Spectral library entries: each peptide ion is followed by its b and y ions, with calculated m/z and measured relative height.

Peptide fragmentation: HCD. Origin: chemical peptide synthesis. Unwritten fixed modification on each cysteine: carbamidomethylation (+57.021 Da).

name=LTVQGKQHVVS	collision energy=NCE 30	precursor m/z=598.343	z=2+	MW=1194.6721
106.050 / 60 <y1>
205.118 / 200 <y2>
215.139 / 550 <b2>
304.187 / 50 <y3>
441.246 / 120 <y4>
441.743 / 110 <y8^2>
442.266 / 120 <b4>
446.754 / 850 <b8^2>
491.277 / 410 <y9^2>
496.288 / 1000 <b9^2>
541.801 / 250 <y10^2>
545.822 / 550 <b10^2>
569.304 / 50 <y5>
697.399 / 70 <y6>
754.421 / 430 <y7>
755.441 / 210 <b7>
882.479 / 210 <y8>
892.500 / 270 <b8>
981.548 / 260 <y9>
991.568 / 300 <b9>

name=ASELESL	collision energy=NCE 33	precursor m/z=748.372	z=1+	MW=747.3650
132.102 / 169 <y1>
159.076 / 277 <b2>
219.134 / 215 <y2>
288.119 / 1000 <b3>
348.177 / 62 <y3>
401.203 / 354 <b4>
461.261 / 31 <y4>
530.246 / 92 <b5>
617.278 / 31 <b6>

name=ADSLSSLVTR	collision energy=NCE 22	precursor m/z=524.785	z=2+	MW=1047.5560
175.119 / 40 <y1>
187.071 / 190 <b2>
274.103 / 190 <b3>
276.167 / 110 <y2>
375.235 / 150 <y3>
387.187 / 110 <b4>
388.237 / 20 <y7^2>
431.753 / 120 <y8^2>
474.219 / 70 <b5>
488.319 / 90 <y4>
489.267 / 20 <y9^2>
561.251 / 20 <b6>
575.351 / 290 <y5>
662.383 / 1000 <y6>
674.336 / 30 <b7>
773.404 / 30 <b8>
775.467 / 130 <y7>
862.499 / 270 <y8>
977.526 / 20 <y9>

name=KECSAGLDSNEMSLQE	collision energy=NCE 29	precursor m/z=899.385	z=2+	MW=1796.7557
148.060 / 291 <y1>
276.119 / 1000 <y2>
389.203 / 127 <y3>
418.175 / 190 <b3>
476.235 / 114 <y4>
576.245 / 215 <b5>
596.251 / 392 <b11^2>
633.266 / 127 <b6>
705.287 / 190 <b13^2>
746.350 / 481 <b7>
861.377 / 392 <b8>
1062.452 / 253 <b10>
1191.495 / 494 <b11>
1322.535 / 279 <b12>
1409.567 / 152 <b13>
1522.651 / 152 <b14>